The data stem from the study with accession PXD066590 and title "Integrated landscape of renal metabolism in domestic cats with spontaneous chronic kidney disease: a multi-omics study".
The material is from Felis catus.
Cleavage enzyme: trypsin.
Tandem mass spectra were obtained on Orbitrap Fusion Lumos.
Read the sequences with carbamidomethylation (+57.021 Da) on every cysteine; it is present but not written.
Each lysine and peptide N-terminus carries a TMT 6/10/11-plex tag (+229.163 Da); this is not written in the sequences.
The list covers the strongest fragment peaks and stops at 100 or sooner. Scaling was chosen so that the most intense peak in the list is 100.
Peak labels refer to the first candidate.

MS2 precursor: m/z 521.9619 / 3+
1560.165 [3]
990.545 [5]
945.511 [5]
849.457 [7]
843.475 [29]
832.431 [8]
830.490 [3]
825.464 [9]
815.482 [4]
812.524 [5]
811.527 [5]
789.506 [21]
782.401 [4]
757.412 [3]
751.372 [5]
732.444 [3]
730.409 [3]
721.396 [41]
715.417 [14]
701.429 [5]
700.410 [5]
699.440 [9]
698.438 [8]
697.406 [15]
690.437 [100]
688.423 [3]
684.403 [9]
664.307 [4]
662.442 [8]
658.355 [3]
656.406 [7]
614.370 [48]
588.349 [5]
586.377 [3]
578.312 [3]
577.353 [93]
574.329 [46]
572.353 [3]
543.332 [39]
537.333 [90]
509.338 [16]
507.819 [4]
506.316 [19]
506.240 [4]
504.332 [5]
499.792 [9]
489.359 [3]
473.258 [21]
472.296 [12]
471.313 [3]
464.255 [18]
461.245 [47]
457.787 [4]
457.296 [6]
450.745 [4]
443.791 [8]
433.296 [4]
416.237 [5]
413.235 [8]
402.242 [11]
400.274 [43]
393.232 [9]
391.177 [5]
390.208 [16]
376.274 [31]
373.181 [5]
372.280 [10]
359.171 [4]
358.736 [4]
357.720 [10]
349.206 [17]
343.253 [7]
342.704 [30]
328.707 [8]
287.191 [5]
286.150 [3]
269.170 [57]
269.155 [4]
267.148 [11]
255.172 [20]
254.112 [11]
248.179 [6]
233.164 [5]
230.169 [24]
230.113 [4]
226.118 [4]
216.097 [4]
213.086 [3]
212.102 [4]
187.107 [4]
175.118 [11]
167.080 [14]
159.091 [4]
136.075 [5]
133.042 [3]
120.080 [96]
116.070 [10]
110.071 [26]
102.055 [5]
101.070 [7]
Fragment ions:
175.12 → y1 +R
390.21 → y3 +SQ
461.25 → y4 +A
574.33 → y5 +L
721.40 → y6 +F
849.46 → y7 +Q
343.25 → b1 +L
472.30 → b2 +E
543.33 → b3 +A
614.37 → b4 +A
715.42 → b5 +T
843.48 → b6 +Q
990.55 → b7 +F
286.15 → y2-17
373.18 → y3-17
832.43 → y7-17
697.41 → b5-18
825.46 → b6-18
586.38 → a4
815.48 → a6
101.07 → immonium Q
102.06 → immonium E
120.08 → immonium F
230.17 → intact tag
Match: LEAATQFLASQR (0.99)
Modifications: only the fixed ones
Elemental formula: C66[13C]4H115N18[15N]O21
Calculated mass: 1562.8619 Da
Intensity explained: 35%
Bond coverage: 10 of 11
Taxon: Felis catus
Order not shown by the fragments: S10-Q11